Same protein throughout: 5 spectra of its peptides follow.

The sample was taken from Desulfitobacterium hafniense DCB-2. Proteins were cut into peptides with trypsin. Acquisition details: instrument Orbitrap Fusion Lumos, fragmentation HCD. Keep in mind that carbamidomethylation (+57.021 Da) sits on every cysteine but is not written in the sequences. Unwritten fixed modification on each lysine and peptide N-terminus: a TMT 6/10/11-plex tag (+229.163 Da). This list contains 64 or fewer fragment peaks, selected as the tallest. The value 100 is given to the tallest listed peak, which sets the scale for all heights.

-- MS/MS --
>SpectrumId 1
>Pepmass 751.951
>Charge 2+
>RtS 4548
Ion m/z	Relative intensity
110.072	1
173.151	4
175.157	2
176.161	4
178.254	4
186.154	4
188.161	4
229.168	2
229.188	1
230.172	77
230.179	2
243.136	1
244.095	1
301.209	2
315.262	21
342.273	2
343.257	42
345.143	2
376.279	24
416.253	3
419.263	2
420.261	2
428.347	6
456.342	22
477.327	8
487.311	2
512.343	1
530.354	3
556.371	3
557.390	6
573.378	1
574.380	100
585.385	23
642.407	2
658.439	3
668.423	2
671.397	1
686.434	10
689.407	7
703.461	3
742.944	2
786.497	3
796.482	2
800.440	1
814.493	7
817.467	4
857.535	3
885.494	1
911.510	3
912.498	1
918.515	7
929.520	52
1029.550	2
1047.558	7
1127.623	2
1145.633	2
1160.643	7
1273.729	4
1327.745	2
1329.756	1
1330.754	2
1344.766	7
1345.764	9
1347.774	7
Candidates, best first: {"LIETQDPTK": "high"}
Interpreted peaks:
574.380  y3
230.172  tag ion
929.520  b6
343.257  b1
376.279  y1
585.385  b3
456.342  b2
315.262  a1
686.434  b4
477.327  y2
689.407  y4
918.515  y6
814.493  b5
1160.643  y8
1047.558  y7
428.347  a2
557.390  a3
817.467  y5
658.439  a4
786.497  a5
911.510  b6-H2O
556.371  y3-H2O
1127.623  b8
345.143  internal TQD
668.423  b4-H2O
1029.550  y7-H2O
796.482  b5-H2O
742.944  precursor-H2O++
800.440  y5-NH3
243.136  internal IE
912.498  b6-NH3
244.095  internal QD
671.397  y4-H2O

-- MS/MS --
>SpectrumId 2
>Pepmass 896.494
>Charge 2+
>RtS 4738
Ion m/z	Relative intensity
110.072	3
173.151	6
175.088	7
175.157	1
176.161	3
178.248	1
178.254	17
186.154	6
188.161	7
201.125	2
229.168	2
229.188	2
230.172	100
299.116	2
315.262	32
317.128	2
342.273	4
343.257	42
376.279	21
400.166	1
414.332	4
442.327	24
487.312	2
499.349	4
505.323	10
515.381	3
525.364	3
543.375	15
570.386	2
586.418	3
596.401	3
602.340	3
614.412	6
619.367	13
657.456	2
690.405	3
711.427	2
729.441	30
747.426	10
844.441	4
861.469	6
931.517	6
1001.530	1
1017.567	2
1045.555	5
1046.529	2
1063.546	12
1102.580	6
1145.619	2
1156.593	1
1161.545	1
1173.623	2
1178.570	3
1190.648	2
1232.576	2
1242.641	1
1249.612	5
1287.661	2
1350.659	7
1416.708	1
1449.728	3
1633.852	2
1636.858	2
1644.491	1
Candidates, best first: {"IVTADW(ox)NGANEK": "fairly high"}
Interpreted peaks:
230.172  tag ion
343.257  b1
315.262  a1
729.441  b5
442.327  b2
376.279  y1
543.375  b3
619.367  y3
1063.546  y7
747.426  y5
505.323  y2
1350.659  y10
861.469  y6
1102.580  b8
931.517  b6
614.412  b4
1249.612  y9
1045.555  b7
414.332  a2
844.441  y6-NH3
1449.728  y11
1178.570  y8
525.364  b3-H2O
690.405  y4
602.340  y3-NH3
596.401  b4-H2O
586.418  a4
515.381  a3
1173.623  b9
1046.529  y7-NH3
487.312  y2-H2O
1145.619  a9
711.427  b5-H2O
1287.661  b10
317.128  internal W(ox)N
1017.567  a7
201.125  internal VT
1232.576  y9-NH3
1416.708  b11
1156.593  b9-NH3
1161.545  y8-NH3

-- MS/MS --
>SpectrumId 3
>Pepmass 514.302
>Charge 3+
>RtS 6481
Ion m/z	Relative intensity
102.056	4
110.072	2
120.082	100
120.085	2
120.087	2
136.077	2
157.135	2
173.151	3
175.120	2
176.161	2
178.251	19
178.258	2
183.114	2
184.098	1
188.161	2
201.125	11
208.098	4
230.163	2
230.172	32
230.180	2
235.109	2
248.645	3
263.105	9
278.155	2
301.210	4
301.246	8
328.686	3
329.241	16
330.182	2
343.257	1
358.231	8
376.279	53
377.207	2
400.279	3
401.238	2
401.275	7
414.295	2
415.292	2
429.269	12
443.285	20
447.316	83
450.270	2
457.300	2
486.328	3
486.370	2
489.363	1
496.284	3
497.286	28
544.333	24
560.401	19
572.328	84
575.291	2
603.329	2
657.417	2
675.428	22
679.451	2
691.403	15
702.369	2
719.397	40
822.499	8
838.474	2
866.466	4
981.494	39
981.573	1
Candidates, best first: {"VNEFFDLAK": "high"}
Interpreted peaks:
120.082  immonium F
572.328  b3
447.316  y2
376.279  y1
719.397  b4
981.494  b6
230.172  tag ion
544.333  a3
675.428  y4
443.285  b2
560.401  y3
329.241  b1
691.403  a4
263.105  internal FD
301.246  a1
822.499  y5
866.466  b5
102.056  immonium E
235.109  internal FD-CO
838.474  a5
657.417  y4-H2O
415.292  a2
702.369  b4-NH3

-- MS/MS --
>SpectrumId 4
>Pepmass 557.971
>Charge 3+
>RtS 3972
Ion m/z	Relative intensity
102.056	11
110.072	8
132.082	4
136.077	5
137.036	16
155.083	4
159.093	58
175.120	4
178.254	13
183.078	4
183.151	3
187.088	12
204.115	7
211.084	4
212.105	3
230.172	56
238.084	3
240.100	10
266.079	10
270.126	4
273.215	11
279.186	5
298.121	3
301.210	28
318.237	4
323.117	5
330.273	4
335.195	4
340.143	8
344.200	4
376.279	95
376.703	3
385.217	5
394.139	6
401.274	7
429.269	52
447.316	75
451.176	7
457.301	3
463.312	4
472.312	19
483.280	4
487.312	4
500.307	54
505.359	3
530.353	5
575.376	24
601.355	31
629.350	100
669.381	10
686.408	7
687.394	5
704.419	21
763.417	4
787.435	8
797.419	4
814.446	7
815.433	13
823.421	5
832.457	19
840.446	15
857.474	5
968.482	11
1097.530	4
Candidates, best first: {"AQAEWH(ox)EQAK": "fairly high"}
Interpreted peaks:
629.350  b4
376.279  y1
447.316  y2
159.093  immonium W
230.172  tag ion
500.307  b3
429.269  b2
601.355  a4
301.210  b1
575.376  y3
704.419  y4
472.312  a3
840.446  y5-NH3
815.433  b5
968.482  b6
102.056  immonium E
273.215  a1
340.143  internal WH(ox)
110.072  immonium H
787.435  a5
686.408  y4-H2O
401.274  a2
687.394  y4-NH3
857.474  y5
1097.530  b7
344.200  y4-NH3++
797.419  b5-H2O
483.280  b3-NH3

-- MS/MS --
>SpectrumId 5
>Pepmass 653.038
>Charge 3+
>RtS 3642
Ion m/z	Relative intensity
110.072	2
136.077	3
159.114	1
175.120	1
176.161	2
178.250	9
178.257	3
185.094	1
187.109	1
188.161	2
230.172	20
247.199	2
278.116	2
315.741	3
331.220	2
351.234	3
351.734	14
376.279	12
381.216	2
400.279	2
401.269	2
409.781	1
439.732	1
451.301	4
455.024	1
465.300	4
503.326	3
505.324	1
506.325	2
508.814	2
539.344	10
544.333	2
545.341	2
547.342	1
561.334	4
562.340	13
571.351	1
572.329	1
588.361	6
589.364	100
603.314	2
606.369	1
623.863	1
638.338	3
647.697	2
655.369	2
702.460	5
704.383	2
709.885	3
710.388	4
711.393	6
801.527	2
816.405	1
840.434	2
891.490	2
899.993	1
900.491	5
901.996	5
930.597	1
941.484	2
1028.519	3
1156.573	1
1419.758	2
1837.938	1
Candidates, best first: {"KDVQSTEGDYK": "high"}
Interpreted peaks:
230.172  tag ion
351.734  b2++
376.279  y1
539.344  y2
711.393  y4
702.460  b2
710.388  b9++ isotope
465.300  b4++
709.885  b9++
1028.519  y7
136.077  immonium Y
941.484  y6
801.527  b3
508.814  b5++
840.434  y5
401.269  b3++
1156.573  y8
623.863  b7++

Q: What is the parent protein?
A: Major membrane immunogen, membrane-anchored lipoprotein (Dhaf_1503, B8FP30).

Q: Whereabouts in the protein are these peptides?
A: IVTADWNGANEK (72-83), LIETQDPTK (120-128), VNEFFDLAK (148-156), AQAEWHEQAK (232-241), KDVQSTEGDYK (342-352).

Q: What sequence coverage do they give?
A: The coverage comes to 51 of 415 residues, or 12%.